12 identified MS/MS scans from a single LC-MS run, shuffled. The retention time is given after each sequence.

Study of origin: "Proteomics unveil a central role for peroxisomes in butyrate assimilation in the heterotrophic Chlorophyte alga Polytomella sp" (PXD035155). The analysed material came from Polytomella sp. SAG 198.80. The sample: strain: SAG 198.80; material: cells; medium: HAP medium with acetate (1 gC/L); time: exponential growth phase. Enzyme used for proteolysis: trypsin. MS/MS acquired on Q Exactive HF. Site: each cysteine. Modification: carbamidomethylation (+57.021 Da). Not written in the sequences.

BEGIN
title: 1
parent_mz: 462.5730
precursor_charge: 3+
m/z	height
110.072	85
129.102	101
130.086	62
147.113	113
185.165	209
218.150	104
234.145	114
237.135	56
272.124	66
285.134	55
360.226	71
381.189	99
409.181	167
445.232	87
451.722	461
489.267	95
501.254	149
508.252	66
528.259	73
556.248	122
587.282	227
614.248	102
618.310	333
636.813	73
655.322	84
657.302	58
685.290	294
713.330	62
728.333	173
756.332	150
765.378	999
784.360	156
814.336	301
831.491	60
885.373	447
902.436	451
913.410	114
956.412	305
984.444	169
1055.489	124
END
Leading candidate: LVGDVHFEEAAAK
Match confidence: secure, 99%
Fragment matches: {"147.113": "y1", "218.150": "y2", "360.226": "y4", "489.267": "y5", "618.310": "y6", "765.378": "y7", "902.436": "y8", "451.722": "y8²⁺", "501.254": "y9²⁺", "587.282": "y11²⁺", "636.813": "y12²⁺", "129.102": "y1-H2O", "130.086": "y1-NH3", "185.165": "a2", "237.135": "internal VH", "272.124": "internal VGD", "285.134": "internal HF", "409.181": "internal GDVH", "110.072": "imm H"}
RT (min): 17.1

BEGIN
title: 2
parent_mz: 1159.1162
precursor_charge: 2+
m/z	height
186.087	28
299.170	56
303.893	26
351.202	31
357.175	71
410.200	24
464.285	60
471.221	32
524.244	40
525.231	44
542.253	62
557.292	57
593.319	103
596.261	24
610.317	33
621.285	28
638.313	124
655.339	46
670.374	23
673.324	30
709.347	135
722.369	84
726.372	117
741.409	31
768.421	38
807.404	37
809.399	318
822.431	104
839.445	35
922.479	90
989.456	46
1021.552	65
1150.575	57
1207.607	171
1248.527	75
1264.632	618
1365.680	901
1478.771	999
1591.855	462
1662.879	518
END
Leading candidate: ANLQDIAILTGGEVISEELGFK
Match confidence: secure, 99%
Fragment matches: {"351.202": "y3", "464.285": "y4", "593.319": "y5", "722.369": "y6", "809.399": "y7", "922.479": "y8", "1021.552": "y9", "1150.575": "y10", "1207.607": "y11", "1264.632": "y12", "1365.680": "y13", "1478.771": "y14", "1591.855": "y15", "1662.879": "y16", "186.087": "b2", "299.170": "b3", "542.253": "b5", "655.339": "b6", "726.372": "b7", "839.445": "b8", "410.200": "b4-NH3", "524.244": "b5-H2O", "525.231": "b5-NH3", "638.313": "b6-NH3", "709.347": "b7-NH3", "822.431": "b8-NH3", "357.175": "internal LQD", "471.221": "internal NLQD"}
RT (min): 65.4

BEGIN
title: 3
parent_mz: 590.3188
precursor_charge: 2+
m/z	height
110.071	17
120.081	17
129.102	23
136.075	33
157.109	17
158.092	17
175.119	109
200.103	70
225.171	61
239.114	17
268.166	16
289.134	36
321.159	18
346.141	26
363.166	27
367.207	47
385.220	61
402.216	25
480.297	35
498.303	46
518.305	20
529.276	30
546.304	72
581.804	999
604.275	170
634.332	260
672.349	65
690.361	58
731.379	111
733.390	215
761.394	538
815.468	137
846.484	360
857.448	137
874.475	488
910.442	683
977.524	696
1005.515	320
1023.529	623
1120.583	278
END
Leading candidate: RIFEGSALMR
Match confidence: secure, 99%
Fragment matches: {"175.119": "y1", "634.332": "y6", "910.442": "y8", "1023.529": "y9", "546.304": "b4", "690.361": "b6", "761.394": "b7", "874.475": "b8", "1005.515": "b9", "157.109": "y1-H2O", "158.092": "y1-NH3", "289.134": "y2-NH3", "402.216": "y3-NH3", "529.276": "b4-NH3", "672.349": "b6-H2O", "857.448": "b8-NH3", "518.305": "a4", "846.484": "a8", "977.524": "a9", "581.804": "precursor-NH3²⁺", "120.081": "imm F"}
RT (min): 19.1

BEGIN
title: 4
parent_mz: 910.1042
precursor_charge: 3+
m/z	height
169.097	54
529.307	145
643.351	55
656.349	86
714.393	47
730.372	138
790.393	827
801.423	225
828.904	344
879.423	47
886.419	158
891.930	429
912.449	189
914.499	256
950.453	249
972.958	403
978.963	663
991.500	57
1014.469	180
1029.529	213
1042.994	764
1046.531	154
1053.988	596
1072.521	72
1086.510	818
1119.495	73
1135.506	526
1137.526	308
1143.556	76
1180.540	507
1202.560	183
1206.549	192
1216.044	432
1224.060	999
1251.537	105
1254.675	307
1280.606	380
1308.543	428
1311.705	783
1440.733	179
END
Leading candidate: APLSSTSGAGGADSEEGPKDLSANPAVSR
Match confidence: secure, 99%
Fragment matches: {"529.307": "y5", "643.351": "y6", "714.393": "y7", "801.423": "y8", "914.499": "y9", "1029.529": "y10", "1254.675": "y12", "1311.705": "y13", "656.349": "y13²⁺", "1440.733": "y14", "828.904": "y16²⁺", "950.453": "y19²⁺", "978.963": "y20²⁺", "1014.469": "y21²⁺", "1042.994": "y22²⁺", "1086.510": "y23²⁺", "1180.540": "y25²⁺", "1224.060": "y26²⁺", "1280.606": "y27²⁺", "169.097": "b2", "886.419": "b11"}
RT (min): 15.3

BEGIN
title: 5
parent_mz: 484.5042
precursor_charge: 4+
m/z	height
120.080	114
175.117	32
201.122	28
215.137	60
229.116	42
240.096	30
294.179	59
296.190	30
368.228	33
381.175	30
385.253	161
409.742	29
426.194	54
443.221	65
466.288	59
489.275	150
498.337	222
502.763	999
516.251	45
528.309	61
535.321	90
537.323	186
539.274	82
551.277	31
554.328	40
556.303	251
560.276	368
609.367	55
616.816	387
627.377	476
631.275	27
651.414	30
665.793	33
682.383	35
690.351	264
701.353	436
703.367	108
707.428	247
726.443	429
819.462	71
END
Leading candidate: KGEQLFLDFRPDSNLR
Match confidence: secure, 99%
Fragment matches: {"175.117": "y1", "489.275": "y4", "701.353": "y6", "502.763": "y8²⁺", "560.276": "y9²⁺", "616.816": "y10²⁺", "690.351": "y11²⁺", "443.221": "b4", "556.303": "b5", "703.367": "b6", "426.194": "b4-NH3", "539.274": "b5-NH3", "528.309": "a5", "201.122": "internal LD-CO", "229.116": "internal LD", "516.251": "internal DFRP", "120.080": "imm F"}
RT (min): 33.7

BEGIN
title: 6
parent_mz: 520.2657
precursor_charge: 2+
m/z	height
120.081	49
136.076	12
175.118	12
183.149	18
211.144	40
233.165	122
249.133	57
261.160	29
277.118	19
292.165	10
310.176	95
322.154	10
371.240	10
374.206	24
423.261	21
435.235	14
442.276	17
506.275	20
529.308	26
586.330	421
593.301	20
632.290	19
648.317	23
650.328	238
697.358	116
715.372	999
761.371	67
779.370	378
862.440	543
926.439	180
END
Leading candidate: IFEGSALM[Oxidation]R
Match confidence: secure, 99%
Fragment matches: {"175.118": "y1", "322.154": "y2", "435.235": "y3", "506.275": "y4", "593.301": "y5", "650.328": "y6", "779.370": "y7", "926.439": "y8", "261.160": "b2", "371.240": "y3-CH4SO", "442.276": "y4-CH4SO", "529.308": "y5-CH4SO", "586.330": "y6-CH4SO", "715.372": "y7-CH4SO", "862.440": "y8-CH4SO", "233.165": "a2", "120.081": "imm F"}
RT (min): 16.9

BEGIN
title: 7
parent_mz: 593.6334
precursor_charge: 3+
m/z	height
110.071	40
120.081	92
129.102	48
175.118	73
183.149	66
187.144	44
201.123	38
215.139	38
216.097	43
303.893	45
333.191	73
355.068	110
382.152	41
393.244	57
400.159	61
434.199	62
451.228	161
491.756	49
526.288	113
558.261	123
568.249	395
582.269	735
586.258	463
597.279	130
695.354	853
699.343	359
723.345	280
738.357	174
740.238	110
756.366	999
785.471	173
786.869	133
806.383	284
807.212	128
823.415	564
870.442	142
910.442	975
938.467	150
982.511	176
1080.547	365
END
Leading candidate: HFDSVIGLSQLMFER
Match confidence: secure, 99%
Fragment matches: {"175.118": "y1", "451.228": "y3", "582.269": "y4", "695.354": "y5", "823.415": "y6", "910.442": "y7", "1080.547": "y9", "400.159": "b3", "586.258": "b5", "699.343": "b6", "756.366": "b7", "434.199": "y3-NH3", "806.383": "y6-NH3", "382.152": "b3-H2O", "568.249": "b5-H2O", "938.467": "b9-H2O", "201.123": "internal LS", "216.097": "internal SQ", "110.071": "imm H", "120.081": "imm F"}
RT (min): 51.7

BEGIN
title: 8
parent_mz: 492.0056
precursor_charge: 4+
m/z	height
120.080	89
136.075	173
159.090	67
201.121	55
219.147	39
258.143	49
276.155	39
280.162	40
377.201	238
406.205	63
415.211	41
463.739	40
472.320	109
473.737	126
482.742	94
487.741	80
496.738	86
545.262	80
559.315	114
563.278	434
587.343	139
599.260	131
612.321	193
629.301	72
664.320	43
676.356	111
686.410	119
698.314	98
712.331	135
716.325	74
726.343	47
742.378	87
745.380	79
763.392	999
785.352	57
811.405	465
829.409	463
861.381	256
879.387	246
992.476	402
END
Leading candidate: KHSEFISYPISLWTEK
Match confidence: secure, 99%
Fragment matches: {"276.155": "y2", "377.201": "y3", "563.278": "y4", "676.356": "y5", "763.392": "y6", "612.321": "y10²⁺", "629.301": "b5", "742.378": "b6", "829.409": "b7", "415.211": "b7²⁺", "992.476": "b8", "496.738": "b8²⁺", "545.262": "b9²⁺", "258.143": "y2-H2O", "745.380": "y6-H2O", "811.405": "b7-H2O", "406.205": "b7-H2O²⁺", "487.741": "b8-H2O²⁺", "201.121": "internal IS", "120.080": "imm F", "136.075": "imm Y", "159.090": "imm W"}
RT (min): 39.3

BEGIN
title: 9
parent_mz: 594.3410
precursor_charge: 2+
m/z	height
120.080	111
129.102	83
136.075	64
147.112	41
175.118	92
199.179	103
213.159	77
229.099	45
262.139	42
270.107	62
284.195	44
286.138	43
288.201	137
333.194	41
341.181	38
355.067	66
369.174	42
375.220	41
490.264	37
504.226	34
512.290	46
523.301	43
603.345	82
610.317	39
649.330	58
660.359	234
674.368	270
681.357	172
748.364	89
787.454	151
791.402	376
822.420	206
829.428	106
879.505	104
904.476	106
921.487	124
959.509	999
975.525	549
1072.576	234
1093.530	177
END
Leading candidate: IVALMGTDLVR
Match confidence: secure, 99%
Fragment matches: {"175.118": "y1", "603.345": "y5", "660.359": "y6", "791.402": "y7", "904.476": "y8", "975.525": "y9", "213.159": "b2", "284.195": "b3"}
RT (min): 37.1

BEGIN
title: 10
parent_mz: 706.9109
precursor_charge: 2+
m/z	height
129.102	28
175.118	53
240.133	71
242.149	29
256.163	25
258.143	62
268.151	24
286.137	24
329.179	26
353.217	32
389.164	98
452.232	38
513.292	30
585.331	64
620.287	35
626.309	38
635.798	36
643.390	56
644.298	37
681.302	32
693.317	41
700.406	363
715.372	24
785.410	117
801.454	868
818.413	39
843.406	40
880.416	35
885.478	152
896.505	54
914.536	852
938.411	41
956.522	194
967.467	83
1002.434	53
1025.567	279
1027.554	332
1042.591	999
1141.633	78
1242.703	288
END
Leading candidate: VASIQLTGGQAVLR
Match confidence: secure, 99%
Fragment matches: {"175.118": "y1", "643.390": "y6", "700.406": "y7", "801.454": "y8", "914.536": "y9", "1042.591": "y10", "1242.703": "y12", "258.143": "b3", "1025.567": "y10-NH3", "513.292": "y10-NH3²⁺", "240.133": "b3-H2O", "353.217": "b4-H2O", "242.149": "internal IQ", "329.179": "internal SIQ"}
RT (min): 28.0

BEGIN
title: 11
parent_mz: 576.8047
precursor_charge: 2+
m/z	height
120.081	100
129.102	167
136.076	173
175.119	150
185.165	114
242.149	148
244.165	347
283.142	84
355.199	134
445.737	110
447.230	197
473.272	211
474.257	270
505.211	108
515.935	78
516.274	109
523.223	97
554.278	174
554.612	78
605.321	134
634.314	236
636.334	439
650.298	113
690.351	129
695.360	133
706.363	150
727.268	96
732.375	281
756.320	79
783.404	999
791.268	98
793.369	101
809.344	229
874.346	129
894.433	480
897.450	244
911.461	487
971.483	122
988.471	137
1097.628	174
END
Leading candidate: AGLQFYTQPK
Match confidence: secure, 99%
Fragment matches: {"244.165": "y2", "473.272": "y4", "636.334": "y5", "783.404": "y6", "911.461": "y7", "242.149": "b3", "129.102": "y1-H2O", "355.199": "y3-NH3", "894.433": "y7-NH3", "447.230": "y7-H2O²⁺", "120.081": "imm F", "136.076": "imm Y"}
RT (min): 22.5

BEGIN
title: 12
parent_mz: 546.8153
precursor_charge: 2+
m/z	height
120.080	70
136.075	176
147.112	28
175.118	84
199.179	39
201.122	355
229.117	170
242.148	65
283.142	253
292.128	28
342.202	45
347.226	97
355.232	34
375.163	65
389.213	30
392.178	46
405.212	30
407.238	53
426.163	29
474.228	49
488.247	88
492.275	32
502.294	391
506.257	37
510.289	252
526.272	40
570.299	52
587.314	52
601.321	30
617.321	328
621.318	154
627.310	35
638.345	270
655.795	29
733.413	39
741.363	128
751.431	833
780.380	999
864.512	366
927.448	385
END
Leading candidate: DLIIQYTVK
Match confidence: secure, 99%
Fragment matches: {"147.112": "y1", "347.226": "y3", "510.289": "y4", "638.345": "y5", "751.431": "y6", "864.512": "y7", "229.117": "b2", "342.202": "b3", "492.275": "y4-H2O", "621.318": "y5-NH3", "733.413": "y6-H2O", "201.122": "a2", "242.148": "internal IQ", "292.128": "internal QY", "355.232": "internal IIQ", "405.212": "internal IQY", "506.257": "internal IQYT", "136.075": "imm Y"}
Probably mixed in: YFYDIVDR, 2+, precursor 545.76. Ions: y1 175.118, y3 389.213, y4 502.294, y5 617.321, y6 780.380, y7 927.448
RT (min): 32.0